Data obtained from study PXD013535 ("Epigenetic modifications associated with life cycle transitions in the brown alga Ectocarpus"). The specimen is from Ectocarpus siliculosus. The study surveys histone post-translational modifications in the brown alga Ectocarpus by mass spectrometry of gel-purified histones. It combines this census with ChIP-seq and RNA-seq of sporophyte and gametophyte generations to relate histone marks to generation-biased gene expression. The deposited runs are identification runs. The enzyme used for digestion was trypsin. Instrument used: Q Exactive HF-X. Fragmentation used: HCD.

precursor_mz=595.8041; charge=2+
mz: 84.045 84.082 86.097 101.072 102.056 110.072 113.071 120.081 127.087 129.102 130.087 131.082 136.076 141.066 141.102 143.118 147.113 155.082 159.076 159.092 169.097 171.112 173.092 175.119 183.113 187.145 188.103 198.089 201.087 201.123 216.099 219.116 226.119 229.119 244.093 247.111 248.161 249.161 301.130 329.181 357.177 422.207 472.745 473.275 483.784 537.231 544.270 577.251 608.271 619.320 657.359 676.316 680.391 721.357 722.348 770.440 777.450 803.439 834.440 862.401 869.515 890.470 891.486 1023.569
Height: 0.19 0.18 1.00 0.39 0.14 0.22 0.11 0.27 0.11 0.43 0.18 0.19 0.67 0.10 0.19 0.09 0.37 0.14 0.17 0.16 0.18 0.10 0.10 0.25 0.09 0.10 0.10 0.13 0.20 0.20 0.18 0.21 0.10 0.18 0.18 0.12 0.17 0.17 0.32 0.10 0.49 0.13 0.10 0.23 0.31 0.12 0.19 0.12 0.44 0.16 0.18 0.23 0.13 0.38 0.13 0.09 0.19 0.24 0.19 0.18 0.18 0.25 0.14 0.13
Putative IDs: {"LDQLIADM[+15.9949]AGK": "strong"}
Mods: oxidation on M8
Elemental formula: C50H87N13O18S
Theoretical neutral mass: 1189.6013 Da
Error: -6.4 ppm
Matched intensity: 41%
Bond coverage: 7 of 10
Protein: 60S acidic ribosomal protein P2 (Esi_0080_0071, D7G7B6)
Residues: 32-42
Taxon: Ectocarpus siliculosus
Measured neutral mass: 1189.594 Da
Order not shown by the fragments: L1-D2, M8-G10
Peak annotations:
147.11	y1
422.21	y4
537.23	y5
608.27	y6
721.36	y7
834.44	y8
229.12	b2
357.18	b3
129.10	y1-H2O
130.09	y1-NH3
544.27	y6-CH4SO
657.36	y7-CH4SO
770.44	y8-CH4SO
472.75	y9-H2O 2+
201.12	a2
329.18	a3
84.05	immonium Q-NH3
84.08	immonium K-NH3
86.10	immonium L/I
101.07	immonium Q